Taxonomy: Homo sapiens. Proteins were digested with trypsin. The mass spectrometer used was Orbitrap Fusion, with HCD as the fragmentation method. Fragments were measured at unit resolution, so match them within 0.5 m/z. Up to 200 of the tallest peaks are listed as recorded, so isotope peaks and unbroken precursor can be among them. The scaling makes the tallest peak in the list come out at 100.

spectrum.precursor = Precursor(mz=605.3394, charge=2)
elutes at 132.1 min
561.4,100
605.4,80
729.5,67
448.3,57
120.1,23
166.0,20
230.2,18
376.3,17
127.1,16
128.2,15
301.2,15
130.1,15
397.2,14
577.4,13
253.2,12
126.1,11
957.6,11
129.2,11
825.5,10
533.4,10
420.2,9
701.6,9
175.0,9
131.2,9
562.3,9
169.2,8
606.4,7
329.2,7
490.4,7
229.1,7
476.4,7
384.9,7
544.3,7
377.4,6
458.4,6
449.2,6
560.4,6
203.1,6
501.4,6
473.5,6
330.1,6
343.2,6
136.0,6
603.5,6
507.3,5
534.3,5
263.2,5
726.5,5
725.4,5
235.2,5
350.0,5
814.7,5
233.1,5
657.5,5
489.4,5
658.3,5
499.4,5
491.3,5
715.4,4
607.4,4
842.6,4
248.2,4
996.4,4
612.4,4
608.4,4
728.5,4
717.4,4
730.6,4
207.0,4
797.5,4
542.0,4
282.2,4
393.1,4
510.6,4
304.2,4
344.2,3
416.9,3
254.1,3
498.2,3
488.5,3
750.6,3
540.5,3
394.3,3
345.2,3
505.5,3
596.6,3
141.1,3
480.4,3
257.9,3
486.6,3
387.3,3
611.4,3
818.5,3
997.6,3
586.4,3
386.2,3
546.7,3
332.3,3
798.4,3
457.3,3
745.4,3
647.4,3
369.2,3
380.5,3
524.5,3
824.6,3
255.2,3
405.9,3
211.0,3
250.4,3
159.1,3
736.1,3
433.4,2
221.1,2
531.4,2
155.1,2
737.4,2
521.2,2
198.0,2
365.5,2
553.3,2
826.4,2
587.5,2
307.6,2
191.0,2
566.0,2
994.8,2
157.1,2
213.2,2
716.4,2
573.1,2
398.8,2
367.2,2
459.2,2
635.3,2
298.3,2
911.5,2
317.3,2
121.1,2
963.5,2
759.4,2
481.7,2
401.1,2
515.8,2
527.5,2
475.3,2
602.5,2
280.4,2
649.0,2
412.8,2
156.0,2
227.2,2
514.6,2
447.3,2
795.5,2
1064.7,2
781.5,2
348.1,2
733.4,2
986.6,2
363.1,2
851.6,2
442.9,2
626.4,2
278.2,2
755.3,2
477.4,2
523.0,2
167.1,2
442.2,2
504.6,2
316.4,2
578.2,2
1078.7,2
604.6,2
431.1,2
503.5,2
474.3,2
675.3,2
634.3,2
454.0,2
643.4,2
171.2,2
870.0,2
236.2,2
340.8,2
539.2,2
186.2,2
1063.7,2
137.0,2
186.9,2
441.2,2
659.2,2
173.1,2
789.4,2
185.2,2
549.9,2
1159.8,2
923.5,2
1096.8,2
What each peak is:
m/z 561.4: b3
m/z 729.5: b5
m/z 448.3: b2
m/z 120.1: imm. F
m/z 166.0: y1
m/z 301.2: b1
m/z 253.2: y2
m/z 957.6: b7
m/z 533.4: a3
m/z 420.2: a2
m/z 562.3: b3 13C
m/z 449.2: b2 13C
m/z 842.6: b6
m/z 730.6: b5 13C
m/z 824.6: b6-H2O
Peptide matches:
  [TMT6plex]-AFIPAIDSF: 99%
Chemical formula: C56[13C]4H89N10[15N]O15 | Calculated mass: 1208.6644 Da | Precursor mass error: -0.1 ppm | Matched intensity: 31% | Backbone bonds with an ion: 7 of 8 | From protein: 116 kDa U5 small nuclear ribonucleoprotein component (EFTUD2, Q15029) | Residues: 873-881 | Observed mass: 1208.664 Da